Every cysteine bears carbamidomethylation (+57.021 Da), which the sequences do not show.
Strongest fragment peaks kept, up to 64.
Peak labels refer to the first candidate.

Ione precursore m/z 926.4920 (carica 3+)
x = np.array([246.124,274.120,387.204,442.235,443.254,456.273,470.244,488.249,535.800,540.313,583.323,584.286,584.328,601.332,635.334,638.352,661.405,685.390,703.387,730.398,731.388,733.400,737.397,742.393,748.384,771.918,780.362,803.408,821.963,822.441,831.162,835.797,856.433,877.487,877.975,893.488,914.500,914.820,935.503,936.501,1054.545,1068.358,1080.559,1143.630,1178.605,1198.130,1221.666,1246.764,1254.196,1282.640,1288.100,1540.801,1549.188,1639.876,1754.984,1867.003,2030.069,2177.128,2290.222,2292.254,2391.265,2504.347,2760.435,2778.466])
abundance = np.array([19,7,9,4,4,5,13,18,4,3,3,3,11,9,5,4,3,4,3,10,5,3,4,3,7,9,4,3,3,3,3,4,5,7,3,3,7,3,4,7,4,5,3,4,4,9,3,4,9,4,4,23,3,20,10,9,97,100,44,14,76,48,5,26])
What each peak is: 2177.13 = y20; 2030.07 = y19; 2391.27 = y22; 2504.35 = y23; 2290.22 = y21; 1540.80 = y15; 1639.88 = y16; 246.12 = a2; 488.25 = b4; 470.24 = b4-H2O; 730.40 = b6-H2O; 387.20 = b3; 1867.00 = y18; 601.33 = b5; 274.12 = b2; 442.24 = y4-H2O; 742.39 = y14 2+; 583.32 = b5-H2O; 1080.56 = y20-NH3 2+; 733.40 = y14-H2O 2+
Proposed sequence: CLITLFYNLVGDVAERPGVVTGLDR - good, 90%
PTMs: only the fixed ones; Elemental formula: C124H201N33O37S; Intensity explained: 68%; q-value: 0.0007; Source protein: Calaxin (Clxn, Q9D3N2); Protein positions: 27-51

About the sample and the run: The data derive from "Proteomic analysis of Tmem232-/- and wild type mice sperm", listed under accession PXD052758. The origin of the sample is Mus musculus. Sample details: material: sperm from caudal epididymis; time: 8 weeks old; multiplexed genotypes: Tmem232 knockout and wild type. Digestion: trypsin. The mass spectrometer used for acquisition was timsTOF Pro. Fragment peaks have been charge-reduced to 1+ wherever their charge could be determined.